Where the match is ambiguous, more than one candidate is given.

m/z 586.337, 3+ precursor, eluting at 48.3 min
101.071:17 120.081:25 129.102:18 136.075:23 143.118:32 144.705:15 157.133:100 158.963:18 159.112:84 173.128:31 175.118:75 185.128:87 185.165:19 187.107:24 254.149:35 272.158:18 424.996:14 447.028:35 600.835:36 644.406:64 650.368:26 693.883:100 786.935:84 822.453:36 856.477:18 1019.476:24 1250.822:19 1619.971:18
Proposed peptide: LASVSVSRTPDGSLLVR (confidence 99%)
Modified residues: none
Calculated mass: 1755.9843 Da
Cleavages seen: 9 of 16
Protein match: IgGFc-binding protein (FCGBP, Q9Y6R7)
Observed mass: 1755.989 Da
Residues the ladder does not order: S7-T9, P10-D11, G12-V16
Explained peaks: 693.883 -> y13++; 157.133 -> a2; 185.128 -> b2; 786.935 -> y15++; 159.112 -> int. SV-CO; 175.118 -> y1; 644.406 -> y6; 822.453 -> y16++; 600.835 -> y11++; 254.149 -> b3-H2O; 650.368 -> y12++; 187.107 -> int. SV; 272.158 -> b3; 856.477 -> y8

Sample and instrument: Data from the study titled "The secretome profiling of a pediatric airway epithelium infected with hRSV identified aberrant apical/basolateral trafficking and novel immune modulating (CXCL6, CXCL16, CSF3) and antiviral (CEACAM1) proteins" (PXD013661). The sample was prepared from Homo sapiens. Experimental condition: material: well-differentiated pediatric bronchial epithelial cell culture secretome; time: 96 hours post-infection. Enzyme: trypsin. Data were collected with HCD fragmentation on Q Exactive.